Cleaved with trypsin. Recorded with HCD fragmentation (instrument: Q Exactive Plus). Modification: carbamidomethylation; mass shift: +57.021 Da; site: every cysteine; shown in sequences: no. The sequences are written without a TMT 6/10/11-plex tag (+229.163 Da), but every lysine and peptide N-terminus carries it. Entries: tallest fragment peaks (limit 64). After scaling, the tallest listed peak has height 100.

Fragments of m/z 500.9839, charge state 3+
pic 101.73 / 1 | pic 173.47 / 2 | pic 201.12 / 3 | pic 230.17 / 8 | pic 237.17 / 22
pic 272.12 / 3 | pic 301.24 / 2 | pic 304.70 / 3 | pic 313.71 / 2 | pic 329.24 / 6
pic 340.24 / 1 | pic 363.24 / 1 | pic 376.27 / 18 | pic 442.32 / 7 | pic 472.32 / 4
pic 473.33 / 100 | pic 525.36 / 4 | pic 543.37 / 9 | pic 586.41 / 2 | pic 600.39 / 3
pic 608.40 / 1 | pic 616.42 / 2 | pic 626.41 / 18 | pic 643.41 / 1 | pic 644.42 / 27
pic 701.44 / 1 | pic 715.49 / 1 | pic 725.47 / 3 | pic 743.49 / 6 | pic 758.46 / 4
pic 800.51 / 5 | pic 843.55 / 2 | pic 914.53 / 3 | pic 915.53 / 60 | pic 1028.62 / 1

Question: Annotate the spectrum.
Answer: {"376.27": "y1", "473.33": "y2", "237.17": "y2(2+)", "586.41": "y3", "701.44": "y4", "758.46": "y5", "329.24": "b1", "442.32": "b2", "543.37": "b3", "644.42": "b4", "743.49": "b5", "800.51": "b6", "915.53": "b7", "1028.62": "b8", "525.36": "b3-18", "626.41": "b4-18", "725.47": "b5-18", "301.24": "a1", "616.42": "a4", "715.49": "a5", "201.12": "internal TV", "272.12": "internal VGD", "230.17": "tag ion"}

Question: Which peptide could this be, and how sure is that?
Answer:
1. VLTTVGDIPK (confident)

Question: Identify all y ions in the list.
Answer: y1, y2, y3, y4 and y5.

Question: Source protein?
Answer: Glucosamine 6-phosphate N-acetyltransferase (CTHT_0011460, G0S0W3, Chaetomium thermophilum), residues 44 to 53.

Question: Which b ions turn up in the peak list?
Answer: b1, b2, b3, b4, b5, b6, b7 and b8.

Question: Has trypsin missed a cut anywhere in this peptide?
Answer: Missed cleavages: none.